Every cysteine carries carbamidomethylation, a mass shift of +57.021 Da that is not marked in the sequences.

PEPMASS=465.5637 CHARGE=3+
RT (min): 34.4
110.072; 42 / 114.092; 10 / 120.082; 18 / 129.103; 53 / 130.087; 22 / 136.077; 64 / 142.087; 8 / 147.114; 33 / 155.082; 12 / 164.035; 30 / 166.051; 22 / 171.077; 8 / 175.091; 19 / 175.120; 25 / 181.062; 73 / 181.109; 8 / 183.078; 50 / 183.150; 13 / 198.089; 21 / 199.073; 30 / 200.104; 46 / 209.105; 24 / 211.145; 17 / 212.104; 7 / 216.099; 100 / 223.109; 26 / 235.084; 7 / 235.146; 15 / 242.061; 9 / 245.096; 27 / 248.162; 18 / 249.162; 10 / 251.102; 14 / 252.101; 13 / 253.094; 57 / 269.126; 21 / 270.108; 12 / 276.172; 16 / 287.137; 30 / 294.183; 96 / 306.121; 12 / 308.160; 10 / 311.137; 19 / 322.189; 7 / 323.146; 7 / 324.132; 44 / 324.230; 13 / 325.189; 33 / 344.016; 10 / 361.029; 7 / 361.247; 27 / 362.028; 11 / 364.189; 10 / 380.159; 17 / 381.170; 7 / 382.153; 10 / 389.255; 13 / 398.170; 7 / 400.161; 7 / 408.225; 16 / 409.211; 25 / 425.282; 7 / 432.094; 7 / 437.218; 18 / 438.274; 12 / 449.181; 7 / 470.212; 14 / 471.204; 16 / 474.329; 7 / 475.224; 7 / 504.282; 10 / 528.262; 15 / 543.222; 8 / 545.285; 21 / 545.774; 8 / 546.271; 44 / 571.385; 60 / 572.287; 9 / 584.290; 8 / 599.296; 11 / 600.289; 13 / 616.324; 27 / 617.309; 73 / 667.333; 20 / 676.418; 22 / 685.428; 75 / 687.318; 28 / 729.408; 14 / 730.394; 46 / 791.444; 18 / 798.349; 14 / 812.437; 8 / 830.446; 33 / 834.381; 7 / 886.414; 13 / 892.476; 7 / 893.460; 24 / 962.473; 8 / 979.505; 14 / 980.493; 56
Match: SQAQSYIAHN[Deamidated]FK (0.99)
PTMs: deamidation on N10
Chemical formula: C62H91N17O20
Error: +4.8 ppm
Cleavages seen: 10 of 11
Source protein: Kelch repeat and BTB domain-containing protein 7 (KBTBD7, Q8WVZ9)
Location: 190-201
Organism: Homo sapiens
Order not shown by the fragments: S1-Q2
Annotation:
  147.114 y1
  294.183 y2
  409.211 y3
  546.271 y4
  617.309 y5
  730.394 y6
  893.460 y7
  980.493 y8
  216.099 b2
  287.137 b3
  129.103 y1-H2O
  130.087 y1-NH3
  276.172 y2-H2O
  528.262 y4-H2O
  962.473 y8-H2O
  545.774 y9-H2O^2
  198.089 b2-H2O
  199.073 b2-NH3
  269.126 b3-H2O
  270.108 b3-NH3
  398.170 b4-NH3
  322.189 int. IAH
  324.132 int. AHN[Deamidated]
  364.189 int. SYI
  437.218 int. IAHN[Deamidated]
  471.204 int. AHN[Deamidated]F
  110.072 imm(H)
  120.082 imm(F)
  136.077 imm(Y)

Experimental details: The sample derives from Homo sapiens. Digestion enzyme: trypsin. The experiment used HCD for fragmentation.